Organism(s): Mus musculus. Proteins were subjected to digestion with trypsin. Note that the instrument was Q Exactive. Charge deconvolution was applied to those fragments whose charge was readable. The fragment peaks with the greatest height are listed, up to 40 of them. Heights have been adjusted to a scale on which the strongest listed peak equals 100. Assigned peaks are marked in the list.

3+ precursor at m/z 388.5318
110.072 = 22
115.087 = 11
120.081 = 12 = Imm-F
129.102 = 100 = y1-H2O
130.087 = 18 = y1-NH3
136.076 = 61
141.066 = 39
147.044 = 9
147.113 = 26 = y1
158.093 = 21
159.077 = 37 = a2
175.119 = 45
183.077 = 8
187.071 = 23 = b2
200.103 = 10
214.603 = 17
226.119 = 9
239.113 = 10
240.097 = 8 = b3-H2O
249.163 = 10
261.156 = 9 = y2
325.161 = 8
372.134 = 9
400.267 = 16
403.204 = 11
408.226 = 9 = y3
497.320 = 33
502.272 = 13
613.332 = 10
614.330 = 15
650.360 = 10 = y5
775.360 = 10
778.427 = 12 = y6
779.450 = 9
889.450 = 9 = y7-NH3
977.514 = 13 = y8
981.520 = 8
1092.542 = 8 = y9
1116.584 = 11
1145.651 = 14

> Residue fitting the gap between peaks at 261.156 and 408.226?
Delta = 147.070; match: phenylalanine (F) (residue mass 147.068).

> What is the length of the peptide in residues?
10 residues in total.

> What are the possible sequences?
ADAQQNKFNK
Posterior probability: 0.99
Alternative assignments: -

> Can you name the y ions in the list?
y1, y2, y3, y5, y6, y8 and y9.

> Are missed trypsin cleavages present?
Yes, 1; the enzyme did not cut after K7.

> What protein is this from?
Immunoglobulin G-binding protein A (spa, P38507, Staphylococcus aureus), residues 93 to 102.

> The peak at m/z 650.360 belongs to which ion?
m/z 650.360 corresponds to y5, i.e. the last 5 residues (NKFNK), charge 1+.